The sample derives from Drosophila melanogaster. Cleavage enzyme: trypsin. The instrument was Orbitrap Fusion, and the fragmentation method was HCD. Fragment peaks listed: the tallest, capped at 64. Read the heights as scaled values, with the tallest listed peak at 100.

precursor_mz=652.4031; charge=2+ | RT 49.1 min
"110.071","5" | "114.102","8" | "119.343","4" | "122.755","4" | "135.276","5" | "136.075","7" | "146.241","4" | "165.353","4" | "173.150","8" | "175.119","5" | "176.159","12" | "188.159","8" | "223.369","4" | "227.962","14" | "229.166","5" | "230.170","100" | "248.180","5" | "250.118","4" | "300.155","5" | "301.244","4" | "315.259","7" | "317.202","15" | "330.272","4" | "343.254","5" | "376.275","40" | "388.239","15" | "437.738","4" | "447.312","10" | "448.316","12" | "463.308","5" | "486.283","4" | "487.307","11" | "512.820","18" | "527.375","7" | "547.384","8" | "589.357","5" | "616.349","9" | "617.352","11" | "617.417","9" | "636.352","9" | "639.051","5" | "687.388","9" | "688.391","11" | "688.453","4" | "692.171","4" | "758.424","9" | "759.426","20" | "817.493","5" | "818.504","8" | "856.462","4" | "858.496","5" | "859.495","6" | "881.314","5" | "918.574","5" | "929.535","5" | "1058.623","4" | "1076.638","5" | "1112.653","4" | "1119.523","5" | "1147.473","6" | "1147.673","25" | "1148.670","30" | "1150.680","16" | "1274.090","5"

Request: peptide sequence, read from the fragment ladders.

For the precursor at m/z 652.4031 in charge state 2+, the neutral mass is 1302.792 Da.

The y ions, taken from the C-terminus, build up from water plus a proton (19.018):
y1 376.275: +357.257 = K(+229.16)
y2 447.312: +71.037 = A
y4 617.417: +170.105 = possibly A + V, or G + L/I (order not shown)
y5 688.453: +71.036 = A
y6 817.493: +129.040 = E
What is left from the last y ion to MH+: 486.31 = possibly R + T, after taking off the terminal +229.16 (order not shown)

From the N-terminus, the b series, with one proton (1.007) as its origin:
b1 317.202: +316.195 = S with the terminal +229.16
b2 388.239: +71.037 = A
b3 487.307: +99.068 = V
b4 616.349: +129.042 = E
b5 687.388: +71.039 = A
b6 758.424: +71.036 = A
Taking water and the last b ion from MH+ leaves 527.36 = unidentified residues

From b 758.424, y 447.312 and the neutral mass: 99.07 = V

With a calculated mass of 1302.791 Da, [TMT6plex]-SAVEAAVAK[TMT6plex] is the matched peptide.

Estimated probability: 0.99
Ions assigned:
ion	m/z
tag ion	230.17
int. AVE	300.16
b1	317.20
y1	376.28
b2	388.24
y2	447.31
b3	487.31
b4	616.35
y4	617.42
b5	687.39
y5	688.45
b6	758.42
y6	817.49